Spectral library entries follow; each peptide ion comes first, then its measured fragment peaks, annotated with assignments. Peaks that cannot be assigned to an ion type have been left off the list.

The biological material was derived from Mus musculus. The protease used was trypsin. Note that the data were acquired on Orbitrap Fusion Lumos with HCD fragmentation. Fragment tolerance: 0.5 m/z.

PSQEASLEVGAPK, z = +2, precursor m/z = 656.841
185.20 61 b2
226.12 38 y2-H2O
244.12 100 y2
295.09 30 b3-H2O
313.12 29 b3
372.19 78 y4
442.19 43 b4
600.35 45 y6
647.79 27 precursor-H2O^2
713.48 30 y7
800.51 48 y8
871.50 68 y9
872.50 41 y9 13C
1000.58 71 y10
1001.50 54 y10 13C
1215.67 45 y12
Reliability: 0.99